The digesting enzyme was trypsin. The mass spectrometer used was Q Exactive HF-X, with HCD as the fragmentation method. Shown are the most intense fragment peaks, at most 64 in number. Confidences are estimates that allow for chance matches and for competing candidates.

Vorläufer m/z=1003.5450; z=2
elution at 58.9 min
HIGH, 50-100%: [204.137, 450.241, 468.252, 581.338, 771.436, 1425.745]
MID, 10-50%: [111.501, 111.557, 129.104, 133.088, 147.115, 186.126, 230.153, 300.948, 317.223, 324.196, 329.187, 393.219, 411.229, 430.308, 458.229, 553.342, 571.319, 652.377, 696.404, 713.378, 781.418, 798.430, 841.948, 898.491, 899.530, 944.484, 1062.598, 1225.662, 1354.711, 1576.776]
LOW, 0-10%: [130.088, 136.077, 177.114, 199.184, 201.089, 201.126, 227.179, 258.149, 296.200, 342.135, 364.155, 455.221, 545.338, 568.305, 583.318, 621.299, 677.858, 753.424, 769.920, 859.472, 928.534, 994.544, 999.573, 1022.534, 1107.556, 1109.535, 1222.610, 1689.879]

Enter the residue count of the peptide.
A total of 18 residues.

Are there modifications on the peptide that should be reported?
Yes. The peptide carries the following: cyclisation to pyroglutamate on the N-terminus.

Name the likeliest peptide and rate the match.
[Gln->pyro-Glu]-QVISGIAEYYKPEDLIGK
Confidence: almost certain, 99%

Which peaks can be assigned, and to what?
129.104	y1-18
130.088	y1-17
136.077	imm Y
147.115	y1
186.126	y2-18
199.184	LI-28 internal
201.089	AE internal
201.126	IS internal
204.137	y2
227.179	LI internal
258.149	ISG internal
296.200	a3
317.223	y3
324.196	b3
329.187	SGIA internal
342.135	PED internal
364.155	AEY internal
393.219	b4-18
411.229	b4
430.308	y4
450.241	b5-18
455.221	PEDL internal
468.252	b5
545.338	y5
553.342	a6
568.305	PEDLI internal
581.338	b6
652.377	b7
677.858	y11^2
713.378	y12^2
753.424	y7-18
769.920	y13^2
771.436	y7
781.418	b8
798.430	y14^2
841.948	y15^2
898.491	y16^2
899.530	y8
944.484	b9
994.544	parent-18^2
1062.598	y9
1107.556	b10
1225.662	y10
1354.711	y11
1425.745	y12
1576.776	b14

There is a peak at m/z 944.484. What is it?
m/z 944.484 is labelled b9, which refers to the first 9 residues (QVISGIAEY), charge 1+.

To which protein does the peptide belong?
Methionine--tRNA ligase (metS, A0A1D2KGM5, Brochothrix thermosphacta), residues 600 to 617.

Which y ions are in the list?
y1, y2, y3, y4, y5, y7, y8, y9, y10, y11, y12, y13, y14, y15 and y16.

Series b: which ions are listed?
b3, b4, b5, b6, b7, b8, b9, b10 and b14.